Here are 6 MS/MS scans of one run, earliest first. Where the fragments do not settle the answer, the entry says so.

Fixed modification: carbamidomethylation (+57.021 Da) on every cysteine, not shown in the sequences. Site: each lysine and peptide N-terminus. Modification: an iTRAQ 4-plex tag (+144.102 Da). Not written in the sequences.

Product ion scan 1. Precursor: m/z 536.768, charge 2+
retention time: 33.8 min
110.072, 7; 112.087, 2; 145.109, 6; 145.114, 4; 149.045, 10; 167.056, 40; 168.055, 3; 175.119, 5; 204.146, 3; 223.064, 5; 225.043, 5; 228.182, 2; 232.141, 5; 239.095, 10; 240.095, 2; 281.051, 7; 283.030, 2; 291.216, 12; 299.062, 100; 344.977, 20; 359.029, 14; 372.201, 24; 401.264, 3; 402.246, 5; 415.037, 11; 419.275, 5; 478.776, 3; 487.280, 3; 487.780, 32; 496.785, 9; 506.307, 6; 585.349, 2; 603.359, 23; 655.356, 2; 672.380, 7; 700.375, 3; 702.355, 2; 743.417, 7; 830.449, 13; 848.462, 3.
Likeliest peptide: SAS(ph)PSQK (firm, 99%)
Labelled peaks:
mz,ion
487.780,prec-H3PO4++
372.201,b3-H3PO4
603.359,y4
291.216,y1
672.380,y5-H3PO4
743.417,y6-H3PO4
145.109,intact tag
506.307,y3
402.246,y2-NH3
232.141,b1
419.275,y2
204.146,a1
401.264,y2-H2O
585.349,y4-H2O

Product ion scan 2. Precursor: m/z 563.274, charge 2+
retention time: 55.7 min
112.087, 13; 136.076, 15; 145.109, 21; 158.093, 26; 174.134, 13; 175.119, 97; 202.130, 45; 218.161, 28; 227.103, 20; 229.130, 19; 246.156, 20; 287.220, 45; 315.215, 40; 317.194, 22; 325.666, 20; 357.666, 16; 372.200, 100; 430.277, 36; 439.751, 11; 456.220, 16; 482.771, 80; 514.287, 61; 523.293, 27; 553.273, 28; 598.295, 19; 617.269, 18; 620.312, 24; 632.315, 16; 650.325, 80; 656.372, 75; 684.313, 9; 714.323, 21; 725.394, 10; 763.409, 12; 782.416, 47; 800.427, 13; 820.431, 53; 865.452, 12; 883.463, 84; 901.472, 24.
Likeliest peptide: TGS(ph)PELAAR (firm, 99%)
Labelled peaks:
mz,ion
372.200,b3-H3PO4
175.119,y1
656.372,y6
514.287,prec-H3PO4++
782.416,b7-H3PO4
430.277,y4
218.161,a1
158.093,y1-NH3
317.194,y3
145.109,intact tag
227.103,internal PE
246.156,b1
229.130,y2-NH3
598.295,b5-H3PO4
112.087,imm(R-NH3)
725.394,y7-H3PO4

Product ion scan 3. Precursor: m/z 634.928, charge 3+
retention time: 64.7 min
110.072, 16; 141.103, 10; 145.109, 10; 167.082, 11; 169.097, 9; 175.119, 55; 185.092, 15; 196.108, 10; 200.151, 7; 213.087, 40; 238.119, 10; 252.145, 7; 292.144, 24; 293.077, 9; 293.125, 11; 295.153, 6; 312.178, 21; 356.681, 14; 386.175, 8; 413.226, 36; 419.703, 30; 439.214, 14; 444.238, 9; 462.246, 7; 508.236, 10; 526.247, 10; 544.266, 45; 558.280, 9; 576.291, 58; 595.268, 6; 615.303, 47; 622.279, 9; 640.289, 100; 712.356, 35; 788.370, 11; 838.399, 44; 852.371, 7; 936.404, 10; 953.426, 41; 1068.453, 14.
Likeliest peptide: DLTDS(ph)PGGSQS(ph)ELHR (speculative, 25%) / DLT(ph)DSPGGSQS(ph)ELHR (speculative, 10%) / DLT(ph)DS(ph)PGGSQSELHR (speculative, 10%) / DLTDS(ph)PGGS(ph)QSELHR (speculative, 10%)
Labelled peaks, assuming the first:
mz,ion
175.119,y1
312.178,y2
110.072,imm(H)
145.109,intact tag
936.404,y7
295.153,y2-NH3

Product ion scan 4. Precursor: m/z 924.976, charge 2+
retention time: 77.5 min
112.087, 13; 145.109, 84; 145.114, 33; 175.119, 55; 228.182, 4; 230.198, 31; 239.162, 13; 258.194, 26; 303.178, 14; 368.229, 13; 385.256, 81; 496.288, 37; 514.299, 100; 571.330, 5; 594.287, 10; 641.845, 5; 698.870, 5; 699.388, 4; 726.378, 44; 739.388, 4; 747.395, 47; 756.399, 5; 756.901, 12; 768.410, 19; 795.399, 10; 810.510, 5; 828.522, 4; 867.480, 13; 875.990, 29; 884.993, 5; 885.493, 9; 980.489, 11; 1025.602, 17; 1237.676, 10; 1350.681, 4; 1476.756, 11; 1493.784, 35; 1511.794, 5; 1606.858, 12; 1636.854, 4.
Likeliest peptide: LPNSKQS(ph)PDEPLR (firm, 99%)
Labelled peaks:
mz,ion
514.299,y4
145.109,intact tag
385.256,y3
175.119,y1
747.395,y12-H3PO4++
726.378,y6
496.288,y4-H2O
1493.784,y12-H3PO4
230.198,a1
875.990,prec-H3PO4++
258.194,b1
1025.602,b7-H3PO4
112.087,imm(R-NH3)
368.229,y3-NH3
795.399,y7-H3PO4
1237.676,b9-H3PO4
641.845,y10-H3PO4++
571.330,internal PNSK
810.510,b5-H2O
698.870,y11-H3PO4++
828.522,b5
699.388,internal PNSKQ

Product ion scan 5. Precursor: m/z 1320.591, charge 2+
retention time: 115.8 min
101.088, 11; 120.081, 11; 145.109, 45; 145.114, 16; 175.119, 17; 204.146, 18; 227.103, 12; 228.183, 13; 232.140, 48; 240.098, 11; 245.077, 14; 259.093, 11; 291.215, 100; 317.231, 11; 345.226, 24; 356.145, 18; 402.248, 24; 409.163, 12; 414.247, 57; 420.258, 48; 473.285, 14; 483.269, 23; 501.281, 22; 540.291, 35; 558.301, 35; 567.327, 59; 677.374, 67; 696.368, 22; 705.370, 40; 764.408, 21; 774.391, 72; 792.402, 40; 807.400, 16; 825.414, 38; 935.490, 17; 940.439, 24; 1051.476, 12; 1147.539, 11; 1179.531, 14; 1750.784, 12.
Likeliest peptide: SLS(ph)SGFSPEEAQQQDEEFEK (good, 85%) / SLSS(ph)GFSPEEAQQQDEEFEK (speculative, 10%)
Labelled peaks, assuming the first:
mz,ion
291.215,y1
567.327,y3
414.247,b3-H3PO4
232.140,b1
420.258,y2
145.109,intact tag
705.370,b6-H3PO4
792.402,b7-H3PO4
825.414,y5
558.301,b5-H3PO4
402.248,y2-H2O
345.226,b2
940.439,y6
696.368,y4
501.281,b4-H3PO4
356.145,internal PEE
204.146,a1
807.400,y5-H2O
245.077,internal DE
1179.531,y8-NH3
1051.476,y7-NH3
227.103,internal PE
1750.784,y13
317.231,a2
120.081,imm(F)
1147.539,b10-H3PO4
259.093,internal EE

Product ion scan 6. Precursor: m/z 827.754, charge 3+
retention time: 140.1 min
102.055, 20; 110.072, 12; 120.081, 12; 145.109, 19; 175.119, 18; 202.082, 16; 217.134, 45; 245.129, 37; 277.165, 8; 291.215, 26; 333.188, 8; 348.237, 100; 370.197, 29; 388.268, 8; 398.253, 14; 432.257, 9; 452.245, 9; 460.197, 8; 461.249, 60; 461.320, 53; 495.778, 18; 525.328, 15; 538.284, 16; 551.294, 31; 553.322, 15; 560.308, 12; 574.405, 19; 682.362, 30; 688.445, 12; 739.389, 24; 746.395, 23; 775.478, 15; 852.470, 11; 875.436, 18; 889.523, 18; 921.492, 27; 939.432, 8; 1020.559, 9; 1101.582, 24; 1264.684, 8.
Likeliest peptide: LGTHEGLS(ph)PTPFMNSNLIGK (firm, 98%)
Labelled peaks:
mz,ion
348.237,y2
461.249,b8-H3PO4++
461.320,y3
217.134,internal PF-CO
245.129,internal PF
682.362,b5
370.197,b6++
921.492,b8-H3PO4
291.215,y1
739.389,b6
102.055,imm(E)
574.405,y4
145.109,intact tag
889.523,y7
202.082,internal NS
775.478,y6
553.322,b4
525.328,a4
398.253,b3-H2O
110.072,imm(H)
120.081,imm(F)
688.445,y5
852.470,b7
1020.559,y8
1264.684,y10
388.268,a3
277.165,b4++

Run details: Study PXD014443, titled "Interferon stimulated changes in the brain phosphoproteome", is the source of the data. Species of origin: Mus musculus. Conditions of this sample: material: primary astrocytes; extract: singly phosphorylated peptides; fraction: 2. The digesting enzyme was trypsin. Measured on Q Exactive.